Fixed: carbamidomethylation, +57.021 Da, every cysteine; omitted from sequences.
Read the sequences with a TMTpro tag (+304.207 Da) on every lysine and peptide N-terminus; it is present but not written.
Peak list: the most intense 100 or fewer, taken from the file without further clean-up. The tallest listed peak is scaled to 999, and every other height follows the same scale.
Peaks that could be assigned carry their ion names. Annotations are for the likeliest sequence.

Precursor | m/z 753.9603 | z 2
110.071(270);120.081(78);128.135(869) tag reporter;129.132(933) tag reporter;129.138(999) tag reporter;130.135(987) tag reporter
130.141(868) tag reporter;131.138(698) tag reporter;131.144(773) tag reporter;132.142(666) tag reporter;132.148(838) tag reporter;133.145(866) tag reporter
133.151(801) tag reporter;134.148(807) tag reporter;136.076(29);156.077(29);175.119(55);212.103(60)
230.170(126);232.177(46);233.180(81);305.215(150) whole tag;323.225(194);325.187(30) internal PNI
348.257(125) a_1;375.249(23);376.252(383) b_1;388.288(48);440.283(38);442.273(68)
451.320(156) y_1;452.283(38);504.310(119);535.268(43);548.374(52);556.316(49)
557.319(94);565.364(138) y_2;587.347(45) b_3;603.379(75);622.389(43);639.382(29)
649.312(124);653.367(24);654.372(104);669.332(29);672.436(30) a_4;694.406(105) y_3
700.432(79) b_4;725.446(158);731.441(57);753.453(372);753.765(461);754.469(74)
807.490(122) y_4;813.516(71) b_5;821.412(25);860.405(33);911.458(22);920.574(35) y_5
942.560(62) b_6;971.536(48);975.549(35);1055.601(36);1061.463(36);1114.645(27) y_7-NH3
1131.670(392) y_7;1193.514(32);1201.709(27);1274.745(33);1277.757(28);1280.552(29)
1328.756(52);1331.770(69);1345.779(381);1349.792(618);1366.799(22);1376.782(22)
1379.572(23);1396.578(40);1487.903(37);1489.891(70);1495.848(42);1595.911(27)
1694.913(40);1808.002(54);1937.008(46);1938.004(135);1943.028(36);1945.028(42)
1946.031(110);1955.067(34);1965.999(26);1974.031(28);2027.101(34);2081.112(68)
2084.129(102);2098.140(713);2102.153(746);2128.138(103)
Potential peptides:
* APNILENK (prob. 0.99)
Mods: only the fixed ones
Molecular formula: C55[13C]14H117N13[15N]4O19
Backbone bonds with an ion: 6 of 7
Measured neutral mass: 1505.906 Da
Peptide ends: one end was not made by the enzyme

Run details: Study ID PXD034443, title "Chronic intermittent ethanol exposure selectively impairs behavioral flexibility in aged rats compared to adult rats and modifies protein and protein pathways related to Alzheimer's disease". The sample was obtained from Rattus norvegicus. Recorded for this sample: material: hippocampus; time: aged (70 weeks old at start); tmt mix: ethanol gavage and water gavage rats; fraction: 7. Protein digestion was performed with trypsin. Source instrument: Q Exactive HF.